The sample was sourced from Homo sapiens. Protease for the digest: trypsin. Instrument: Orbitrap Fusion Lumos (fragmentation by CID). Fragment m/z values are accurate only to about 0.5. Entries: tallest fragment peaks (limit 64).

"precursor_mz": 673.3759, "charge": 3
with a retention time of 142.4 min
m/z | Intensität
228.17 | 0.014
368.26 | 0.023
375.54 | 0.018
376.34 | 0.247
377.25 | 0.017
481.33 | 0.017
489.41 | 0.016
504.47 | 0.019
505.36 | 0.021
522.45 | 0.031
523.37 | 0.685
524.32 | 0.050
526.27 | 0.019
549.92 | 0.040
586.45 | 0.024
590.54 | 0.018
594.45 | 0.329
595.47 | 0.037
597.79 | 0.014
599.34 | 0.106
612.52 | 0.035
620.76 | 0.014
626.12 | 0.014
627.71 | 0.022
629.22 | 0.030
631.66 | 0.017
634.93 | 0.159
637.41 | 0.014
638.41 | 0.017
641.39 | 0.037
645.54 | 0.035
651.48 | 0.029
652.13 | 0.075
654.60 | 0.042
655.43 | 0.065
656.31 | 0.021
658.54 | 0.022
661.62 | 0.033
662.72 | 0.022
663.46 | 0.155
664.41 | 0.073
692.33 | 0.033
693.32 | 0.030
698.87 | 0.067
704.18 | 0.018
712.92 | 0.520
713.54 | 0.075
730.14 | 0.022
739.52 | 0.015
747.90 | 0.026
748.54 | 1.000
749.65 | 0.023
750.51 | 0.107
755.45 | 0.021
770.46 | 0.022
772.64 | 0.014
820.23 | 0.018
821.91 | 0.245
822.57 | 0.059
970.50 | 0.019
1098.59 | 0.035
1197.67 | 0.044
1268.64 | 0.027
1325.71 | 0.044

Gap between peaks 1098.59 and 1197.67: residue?
Delta = 99.08; match: valine (V) (residue mass 99.07).

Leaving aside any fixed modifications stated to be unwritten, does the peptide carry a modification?
Yes (a TMT 6/10/11-plex tag on K18).

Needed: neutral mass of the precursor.
That works out to 2017.106 Da: (m/z − 1.00728) × 3.

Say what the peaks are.
376.34: y1, 523.37: y2, 594.45: y3, 750.51: y5, 228.17: b2, 655.43: b7, 770.46: b8, 1098.59: b11, 549.92: b11²⁺, 1197.67: b12, 599.34: b12²⁺, 1268.64: b13, 634.93: b13²⁺, 1325.71: b14, 663.46: b14²⁺, 712.92: b15²⁺, 748.54: b16²⁺, 821.91: b17²⁺, 505.36: y2-H2O, 377.25: y1 isotope, 524.32: y2 isotope, 595.47: y3 isotope, 656.31: b7 isotope

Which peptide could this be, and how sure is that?
VQGGALEDSQLVAGVAFK(+229.16), firm, 99%

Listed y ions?
y1, y2, y3 and y5.